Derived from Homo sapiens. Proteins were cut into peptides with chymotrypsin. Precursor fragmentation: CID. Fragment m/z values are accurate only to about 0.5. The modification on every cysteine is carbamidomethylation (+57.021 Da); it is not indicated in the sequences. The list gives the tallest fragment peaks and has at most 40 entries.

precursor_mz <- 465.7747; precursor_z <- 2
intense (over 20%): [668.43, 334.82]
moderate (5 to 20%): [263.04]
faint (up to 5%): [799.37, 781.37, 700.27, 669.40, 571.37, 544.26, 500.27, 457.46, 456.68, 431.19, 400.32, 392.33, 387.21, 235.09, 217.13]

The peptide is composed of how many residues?
8 residues long.

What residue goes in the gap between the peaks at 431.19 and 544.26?
The residue mass of leucine or isoleucine (L/I) is 113.08, which matches the gap of 113.07.

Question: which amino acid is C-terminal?
It is leucine or isoleucine (L/I).

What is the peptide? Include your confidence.
FDPAIRVL
Probability correct: 99%

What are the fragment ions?
387.21 → y3 +RVL
668.43 → y6 +PAI
334.82 → y6 2+
263.04 → b2 +FD
431.19 → b4 +PA
544.26 → b5 +I
799.37 → b7 +RV
400.32 → b7 2+
781.37 → b7-H2O
235.09 → a2
456.68 → precursor-H2O 2+
669.40 → y6 M+1